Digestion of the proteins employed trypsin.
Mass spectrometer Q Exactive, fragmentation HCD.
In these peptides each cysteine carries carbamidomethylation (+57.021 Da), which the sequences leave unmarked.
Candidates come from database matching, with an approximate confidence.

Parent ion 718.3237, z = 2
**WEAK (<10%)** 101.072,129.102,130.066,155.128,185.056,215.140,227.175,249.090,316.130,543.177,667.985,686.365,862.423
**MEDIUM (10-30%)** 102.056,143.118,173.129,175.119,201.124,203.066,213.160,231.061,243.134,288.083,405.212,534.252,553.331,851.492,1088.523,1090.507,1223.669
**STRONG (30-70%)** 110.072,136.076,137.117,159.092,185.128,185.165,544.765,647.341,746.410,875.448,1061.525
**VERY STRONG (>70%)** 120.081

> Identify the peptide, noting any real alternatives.
1. DDGSWEVIEGYR[Label:13C(6)15N(4)], 99%

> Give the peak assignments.
  102.056 imm(E)
  136.076 imm(Y)
  159.092 imm(W)
  185.128 y1
  185.165 int VI-CO
  203.066 a2
  213.160 int VI
  215.140 int IE-CO
  231.061 b2
  243.134 int IE
  288.083 b3
  316.130 int WE
  405.212 y3
  534.252 y4
  543.177 b5-H2O
  647.341 y5
  746.410 y6
  875.448 y7
  1061.525 y8

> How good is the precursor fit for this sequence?
We calculate m/z 718.3218, so the error is +2.6 ppm.

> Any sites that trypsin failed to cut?
There are none.